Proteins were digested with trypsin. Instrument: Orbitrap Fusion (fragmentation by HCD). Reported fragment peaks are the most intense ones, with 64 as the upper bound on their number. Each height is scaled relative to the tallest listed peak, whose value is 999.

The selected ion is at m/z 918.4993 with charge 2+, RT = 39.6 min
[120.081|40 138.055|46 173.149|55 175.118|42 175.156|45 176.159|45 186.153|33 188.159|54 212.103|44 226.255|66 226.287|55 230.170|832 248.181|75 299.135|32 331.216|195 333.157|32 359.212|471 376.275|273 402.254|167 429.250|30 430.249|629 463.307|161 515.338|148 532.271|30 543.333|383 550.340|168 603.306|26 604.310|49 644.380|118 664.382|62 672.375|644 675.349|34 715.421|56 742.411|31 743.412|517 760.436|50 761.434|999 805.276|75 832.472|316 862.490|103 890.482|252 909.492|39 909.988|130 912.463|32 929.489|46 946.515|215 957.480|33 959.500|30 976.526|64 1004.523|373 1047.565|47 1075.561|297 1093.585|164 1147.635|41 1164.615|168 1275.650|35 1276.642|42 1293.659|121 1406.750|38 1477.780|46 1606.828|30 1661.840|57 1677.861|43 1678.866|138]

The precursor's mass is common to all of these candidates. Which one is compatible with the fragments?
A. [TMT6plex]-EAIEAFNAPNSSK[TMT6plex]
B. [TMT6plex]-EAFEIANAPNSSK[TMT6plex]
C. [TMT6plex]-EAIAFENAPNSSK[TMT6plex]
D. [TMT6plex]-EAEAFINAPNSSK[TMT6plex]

A: [TMT6plex]-EAIEAFNAPNSSK[TMT6plex]. The counts of b and y ions that match are 20 for A, 14 for B, 16 for C and 14 for D.

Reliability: 99%
Peak labels: Imm-F at 120.08; int(PN) at 212.10; intact tag at 230.17; int(PNS) at 299.14; a1 at 331.22; int(AFN) at 333.16; b1 at 359.21; y1 at 376.28; a2 at 402.25; b2 at 430.25; y2 at 463.31; a3 at 515.34; b3 at 543.33; y3 at 550.34; a4 at 644.38; y4 at 664.38; b4 at 672.38; a5 at 715.42; b5 at 743.41; y5 at 761.43; y6 at 832.47; a6 at 862.49; b6 at 890.48; p-H2O 2+ at 909.49; p-NH3 2+ at 909.99; y7-NH3 at 929.49; y7 at 946.52; a7 at 976.53; b7 at 1004.52; a8 at 1047.57; b8 at 1075.56; y8 at 1093.59; y9 at 1164.62; y10-H2O at 1275.65; y10-NH3 at 1276.64; y10 at 1293.66; y11 at 1406.75; y12 at 1477.78